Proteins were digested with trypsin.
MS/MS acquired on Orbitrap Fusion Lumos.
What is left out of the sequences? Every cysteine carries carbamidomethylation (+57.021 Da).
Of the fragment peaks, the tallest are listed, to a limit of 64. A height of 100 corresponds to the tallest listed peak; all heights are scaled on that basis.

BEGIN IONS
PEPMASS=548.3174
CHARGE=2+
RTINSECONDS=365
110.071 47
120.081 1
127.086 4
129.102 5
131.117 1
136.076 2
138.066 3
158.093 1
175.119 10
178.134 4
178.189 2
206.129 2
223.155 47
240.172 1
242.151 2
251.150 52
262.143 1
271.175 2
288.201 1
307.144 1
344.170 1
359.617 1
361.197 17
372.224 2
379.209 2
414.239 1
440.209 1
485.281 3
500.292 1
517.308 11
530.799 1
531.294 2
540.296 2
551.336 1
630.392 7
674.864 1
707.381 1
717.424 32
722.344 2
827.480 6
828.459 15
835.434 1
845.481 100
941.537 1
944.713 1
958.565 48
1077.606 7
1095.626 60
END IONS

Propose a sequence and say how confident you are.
{"HLQSLGATLR": "confident"}

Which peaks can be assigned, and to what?
mz,ion
110.071,immonium H
158.093,y1-NH3+
175.119,y1+
223.155,a2+
242.151,int(LQ)
251.150,b2+
271.175,y2-NH3+
288.201,y2+
361.197,b3-H2O+
372.224,y3-NH3+
379.209,b3+
414.239,y8-H2O++
517.308,y5+
630.392,y6+
707.381,b7+
717.424,y7+
828.459,y8-NH3+
845.481,y8+
941.537,y9-NH3+
958.565,y9+
1095.626,precursor+

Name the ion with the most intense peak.
m/z 845.481 is y8+: the last 8 residues (QSLGATLR), charge 1+.